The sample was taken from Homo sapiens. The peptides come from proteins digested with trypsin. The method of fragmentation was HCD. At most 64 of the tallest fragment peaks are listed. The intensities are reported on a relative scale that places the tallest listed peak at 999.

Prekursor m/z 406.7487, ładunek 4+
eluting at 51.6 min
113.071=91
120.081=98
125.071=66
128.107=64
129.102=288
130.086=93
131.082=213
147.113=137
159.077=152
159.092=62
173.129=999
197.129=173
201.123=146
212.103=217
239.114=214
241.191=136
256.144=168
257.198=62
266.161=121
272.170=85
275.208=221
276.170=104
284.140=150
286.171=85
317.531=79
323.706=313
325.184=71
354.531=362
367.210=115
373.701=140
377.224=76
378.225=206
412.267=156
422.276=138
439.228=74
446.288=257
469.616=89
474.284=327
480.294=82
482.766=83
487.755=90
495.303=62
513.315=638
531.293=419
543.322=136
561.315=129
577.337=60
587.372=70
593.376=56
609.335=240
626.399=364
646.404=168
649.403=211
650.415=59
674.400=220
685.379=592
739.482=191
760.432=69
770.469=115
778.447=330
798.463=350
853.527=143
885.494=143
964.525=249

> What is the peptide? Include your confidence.
SLFRGLPNLITHKK
Posterior probability: 99%

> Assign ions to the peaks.
173.129: a_2 | 513.315: y_4 | 626.399: y_5 | 474.284: int LFRG | 129.102: y_1-H2O | 275.208: y_2 | 674.400: b_6 | 739.482: y_6 | 646.404: a_6 | 412.267: y_3 | 201.123: b_2 | 853.527: y_7 | 885.494: b_8 | 147.113: y_1 | 561.315: b_5 | 367.210: int THK | 120.081: immonium F | 130.086: y_1-NH3 | 480.294: int ITHK | 317.531: y_8 3+ | 377.224: b_7-H2O 2+ | 257.198: y_2-H2O | 495.303: y_4-H2O

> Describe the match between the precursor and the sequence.
The error is +2.2 ppm relative to the theoretical m/z of 406.7478.

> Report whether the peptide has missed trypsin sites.
2, located after R4 and K13.